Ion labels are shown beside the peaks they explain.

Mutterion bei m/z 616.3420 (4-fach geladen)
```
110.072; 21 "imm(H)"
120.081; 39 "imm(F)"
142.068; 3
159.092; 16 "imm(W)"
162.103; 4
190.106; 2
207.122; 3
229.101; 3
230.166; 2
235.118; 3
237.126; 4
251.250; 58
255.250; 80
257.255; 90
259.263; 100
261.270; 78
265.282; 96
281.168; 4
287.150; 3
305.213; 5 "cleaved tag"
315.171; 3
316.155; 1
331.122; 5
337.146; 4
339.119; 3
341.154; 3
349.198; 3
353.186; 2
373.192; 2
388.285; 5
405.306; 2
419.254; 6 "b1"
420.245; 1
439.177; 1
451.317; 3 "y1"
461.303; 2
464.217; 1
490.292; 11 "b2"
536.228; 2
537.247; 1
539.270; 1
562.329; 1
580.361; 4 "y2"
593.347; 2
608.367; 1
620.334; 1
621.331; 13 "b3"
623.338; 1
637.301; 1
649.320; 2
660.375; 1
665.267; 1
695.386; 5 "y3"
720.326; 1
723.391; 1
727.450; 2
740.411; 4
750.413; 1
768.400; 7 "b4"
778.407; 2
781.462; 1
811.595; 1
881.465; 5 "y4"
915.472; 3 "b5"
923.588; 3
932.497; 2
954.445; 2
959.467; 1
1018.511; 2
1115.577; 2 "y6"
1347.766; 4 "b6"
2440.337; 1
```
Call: [+304.2071]-NAMFFK[+304.2071]PHWDEK[+304.2071]
ID confidence: 99%
PTMs: a TMTpro tag on the N-terminus, a TMTpro tag on K6 and a TMTpro tag on K12; Chemical formula: C97[13C]21H175N21[15N]6O27S; Calculated mass: 2461.3398 Da; Error: -0.4 ppm; Explained intensity: 19%; Neutral mass: 2461.339 Da; Termini: one end was not made by the enzyme; Order not shown by the fragments: P7-H8

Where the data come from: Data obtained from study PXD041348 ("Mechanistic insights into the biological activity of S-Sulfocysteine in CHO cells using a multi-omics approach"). Sample organism: Cricetulus griseus. Experimental condition: run type: fraction series; strain: CHO-K1 GS; material: cells; extract: tryptic peptides, high pH reversed-phase fraction; fraction: fraction 4. Proteolysis was carried out with trypsin. Acquisition was done on timsTOF Pro.